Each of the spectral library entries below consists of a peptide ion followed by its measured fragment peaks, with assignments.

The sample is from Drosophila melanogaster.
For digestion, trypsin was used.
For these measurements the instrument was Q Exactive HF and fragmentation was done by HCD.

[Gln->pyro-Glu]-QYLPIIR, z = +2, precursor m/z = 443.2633
(63.789;3.3)
(66.704;1.9)
(70.066;21.8) "imm P"
(72.082;5.2)
(74.061;7.8)
(84.082;4.4)
(86.091;4.0)
(86.097;95.3) "imm L/I"
(96.323;2.5)
(102.092;4.5)
(108.736;2.4)
(120.081;2.9)
(122.999;2.7)
(123.117;6.2)
(123.722;3.5)
(128.107;2.7)
(129.103;4.1)
(130.086;3.8)
(136.076;5.4) "imm Y"
(140.144;2.7)
(147.113;4.4)
(156.138;5.0)
(173.025;2.1)
(175.119;13.6) "y1"
(183.150;13.3) "internal LP-CO"
(193.313;2.7)
(202.108;2.9)
(211.145;8.0) "internal LP"
(218.294;3.0)
(218.316;5.0)
(244.156;3.4)
(247.108;9.2) "a2"
(249.674;38.1) "y4^2"
(271.176;4.7) "y2-NH3"
(278.371;2.5)
(288.203;16.1) "y2"
(303.470;9.7)
(328.909;3.3)
(384.265;2.2) "y3-NH3"
(401.288;19.0) "y3"
(445.195;2.2)
(481.311;2.9) "y4-NH3"
(483.932;2.3)
(498.340;100.0) "y4"
(580.621;2.3)
(611.422;2.5) "y5"
Match probability: 0.99

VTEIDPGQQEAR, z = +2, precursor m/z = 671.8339
(96.016;4.2)
(96.306;4.1)
(97.994;3.9)
(108.723;3.3)
(110.072;4.7)
(142.004;5.8)
(164.696;3.9)
(173.129;9.7) "a2"
(175.119;4.7) "y1"
(183.114;12.3) "b2-H2O"
(194.332;3.6)
(201.124;9.5) "b2"
(218.343;8.4)
(231.098;11.3) "internal TE"
(271.078;4.2)
(303.492;14.8)
(312.155;22.8) "b3-H2O"
(330.167;9.6) "b3"
(335.162;3.5)
(358.164;5.5) "internal EID"
(393.199;8.3) "y7^2"
(394.214;4.1)
(500.252;9.2)
(571.418;8.7)
(573.425;6.8)
(622.292;7.4) "y11^2"
(688.334;5.2) "y6"
(773.180;3.9)
(785.229;6.3)
(785.392;100.0) "y7"
(900.417;23.1) "y8"
(901.433;6.7)
(1013.490;7.7) "y9"
(1014.514;5.9)
(1142.537;10.1) "y10"
(1198.098;3.9)
Match probability: 0.99

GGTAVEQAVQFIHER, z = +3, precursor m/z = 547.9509
(113.071;12.5)
(114.093;8.4)
(120.081;24.3) "imm F"
(129.103;29.5)
(130.087;12.5)
(142.030;11.9)
(143.118;29.6)
(159.113;50.4)
(170.093;10.3)
(173.093;9.1) "internal TA"
(175.119;23.8) "y1"
(180.976;8.1)
(183.150;10.6)
(187.109;9.9)
(195.267;9.6)
(198.088;35.8) "b3-H2O"
(201.124;12.4)
(213.033;30.2)
(213.087;17.4)
(216.099;21.2) "b3"
(240.099;11.7)
(241.131;26.9)
(267.107;8.8)
(269.124;27.3) "b4-H2O"
(278.389;10.7)
(287.136;16.5) "b4"
(303.478;84.3)
(304.160;12.3) "y2"
(311.134;18.8)
(368.195;12.3) "b5-H2O"
(428.215;14.6) "internal AVEQ"
(441.221;48.2) "y3"
(554.307;28.1) "y4"
(582.286;14.4)
(611.805;10.0)
(696.329;13.1) "b8-H2O"
(701.373;65.7) "y5"
(812.410;14.9) "y6-NH3"
(829.435;100.0) "y6"
(885.436;12.0)
(928.504;54.6) "y7"
(998.522;13.8)
(999.541;51.2) "y8"
(1000.557;13.3)
(1116.922;10.4)
(1127.591;15.0) "y9"
(1256.653;12.9) "y10"
Match probability: 0.99

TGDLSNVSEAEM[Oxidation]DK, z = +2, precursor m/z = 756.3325
(108.738;5.9)
(110.072;16.3)
(126.851;5.3)
(159.077;13.2) "b2"
(164.713;5.0)
(201.125;6.6) "internal LS"
(216.928;19.3)
(252.110;13.7)
(256.094;6.0) "b3-H2O"
(269.101;4.5)
(274.104;82.3) "b3"
(303.493;29.7)
(326.098;5.2)
(333.168;8.1)
(345.181;5.8) "y3-CH4SO"
(359.195;6.2) "a4"
(387.192;7.6) "b4"
(409.178;17.7) "y3"
(440.146;8.5)
(456.212;7.9) "b5-H2O"
(474.224;8.4) "b5"
(538.221;8.7) "y4"
(545.257;10.7) "y5-CH4SO"
(553.225;6.9)
(571.237;6.3) "b6-NH3"
(588.265;7.2) "b6"
(609.258;16.0) "y5"
(616.003;5.3)
(651.316;7.4)
(674.283;6.5)
(676.357;6.0)
(687.334;8.5) "b7"
(738.299;18.2) "y6"
(739.324;7.7)
(740.302;7.5)
(761.335;38.6) "y7-CH4SO"
(762.349;6.1)
(825.331;100.0) "y7"
(860.409;13.1) "y8-CH4SO"
(861.482;11.0)
(924.404;21.7) "y8"
(974.463;11.5)
(989.535;8.8)
(1038.440;25.6) "y9"
(1060.572;9.7)
(1061.459;23.5)
(1062.478;10.9)
(1125.472;50.6) "y10"
(1161.628;19.8)
(1238.562;8.4) "y11"
(1260.692;15.5)
(1374.730;16.9)
Match probability: 0.99

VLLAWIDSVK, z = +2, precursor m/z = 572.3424
(83.587;4.1)
(84.045;4.6)
(84.082;11.6) "imm K-NH3"
(85.926;5.3)
(86.092;8.8)
(86.097;100.0) "imm L/I"
(86.103;9.7)
(102.252;4.2)
(108.751;8.9)
(110.072;9.1)
(110.632;5.2)
(120.081;21.9)
(129.103;8.7) "y1-H2O"
(130.087;6.8) "y1-NH3"
(136.076;27.0)
(136.496;4.6)
(142.043;7.1)
(147.113;13.7) "y1"
(157.134;22.5) "internal LA-CO"
(159.092;7.0) "imm W"
(164.737;5.5)
(168.535;4.7)
(173.129;7.0)
(175.120;5.8)
(185.129;11.0) "internal LA"
(185.165;64.0) "a2"
(194.494;4.9)
(199.182;6.9) "internal LL-CO"
(201.124;14.0) "internal ID-CO"
(213.160;56.2) "b2"
(227.177;7.1) "internal LL"
(229.120;8.1) "internal ID"
(249.161;9.7)
(258.126;5.8) "internal AW"
(261.158;6.7)
(303.461;27.2)
(303.505;25.6)
(326.246;10.8) "b3"
(371.204;5.7)
(448.242;10.3) "y4"
(471.590;4.9)
(561.325;11.8) "y5"
(667.326;6.3)
(747.406;39.3) "y6"
(769.650;6.5)
(773.436;5.8)
(816.481;4.8)
(818.443;48.2) "y7"
(844.491;7.2)
(867.443;17.6)
(931.532;51.5) "y8"
(1044.598;7.1)
(1151.383;6.1)
Match probability: 0.99

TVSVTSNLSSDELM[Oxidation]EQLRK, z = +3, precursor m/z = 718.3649
(159.114;10.9) "internal VS-CO"
(173.129;100.0) "a2"
(173.146;4.1)
(187.108;8.9) "internal VS"
(201.124;25.5) "b2"
(202.082;3.6) "internal SN"
(270.146;18.2) "b3-H2O"
(272.124;4.1)
(288.158;10.6) "b3"
(303.130;7.0) "internal TSN"
(303.215;4.2) "y2"
(303.455;3.1)
(303.497;12.2)
(315.169;2.6) "internal SNL"
(369.215;4.4) "b4-H2O"
(396.130;2.6)
(416.214;4.1) "internal TSNL"
(416.301;3.1) "y3"
(544.358;2.9) "y4"
(602.313;5.5)
(632.816;2.9) "y10^2"
(644.330;4.0) "y11-CH4SO^2"
(664.849;2.8)
(673.407;4.5) "y5"
(676.333;8.2) "y11^2"
(732.870;5.2) "y12^2"
(733.388;4.5)
(756.433;4.3)
(757.890;2.7)
(789.900;4.5) "y13^2"
(793.412;2.8)
(801.417;7.1) "y14-CH4SO^2"
(820.435;6.4) "y6"
(824.403;2.9) "y14-H2O^2"
(833.410;13.1) "y14^2"
(851.936;10.9) "y15-CH4SO^2"
(874.943;3.6) "y15-H2O^2"
(875.424;6.7) "y15-NH3^2"
(883.932;31.1) "y15^2"
(907.942;2.9)
(933.494;9.0)
(936.471;2.6)
(944.988;16.6) "y17-CH4SO^2"
(967.455;3.9)
(967.979;6.0) "y17-H2O^2"
(968.475;9.4) "y17-NH3^2"
(976.990;32.2) "y17^2"
(978.466;3.3)
(998.565;4.4) "y8-CH4SO"
(1062.560;8.0) "y8"
(1159.559;2.9) "y9-H2O"
(1177.593;5.9) "y9"
(1200.619;8.0) "y10-CH4SO"
(1201.642;2.7)
(1251.619;3.0)
(1264.621;15.7) "y10"
(1287.659;17.7) "y11-CH4SO"
(1333.646;4.2) "b13"
(1351.656;34.8) "y11"
(1400.738;4.4) "y12-CH4SO"
(1464.721;5.5) "y12"
(1465.757;3.3)
(1578.757;3.2) "y13"
(1665.855;3.1)
Match probability: 0.99